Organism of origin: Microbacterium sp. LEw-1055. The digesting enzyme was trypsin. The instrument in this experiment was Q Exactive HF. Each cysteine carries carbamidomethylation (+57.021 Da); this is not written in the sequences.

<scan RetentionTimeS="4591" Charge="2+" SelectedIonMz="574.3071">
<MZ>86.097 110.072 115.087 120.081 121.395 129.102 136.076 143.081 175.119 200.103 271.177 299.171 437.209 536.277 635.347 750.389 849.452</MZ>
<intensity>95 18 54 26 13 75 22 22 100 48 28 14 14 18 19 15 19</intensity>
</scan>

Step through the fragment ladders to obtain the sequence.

Precursor (2+) at m/z 574.3071: neutral mass 1146.600 Da.

Start at 19.018 (water plus a proton) and follow the y series from the C-terminus:
y1 175.119: +156.101 = R
y3 437.209: +262.090 = a gap that could be D + F, or M + M
y4 536.277: +99.068 = V
y5 635.347: +99.070 = V
y6 750.389: +115.042 = D
y7 849.452: +99.063 = V
Gap between the last y ion and the whole peptide (MH+): 298.15 = residues left unassigned

b-ion ladder, read starting at the N-terminus, from a single proton (1.007):
b2 143.081: +142.074 = a gap consistent with A + A
b3 200.103: +57.022 = G
b4 299.171: +99.068 = V

So far the sequence reads {142.074}GVVDVV{262.090}R, with masses in place of the unread parts.

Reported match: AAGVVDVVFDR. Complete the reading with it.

The gap of 142.074 is AA, calculated 142.074.
The gap of 262.090 is FD, calculated 262.095.
Whole peptide: calculated 1146.603 Da, measured 1146.600.

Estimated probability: 0.99
Identified fragments:
175.119  y1 +R
437.209  y3 +FD
536.277  y4 +V
635.347  y5 +V
750.389  y6 +D
849.452  y7 +V
143.081  b2 +AA
200.103  b3 +G
299.171  b4 +V
115.087  a2
271.177  a4
120.081  imm(F)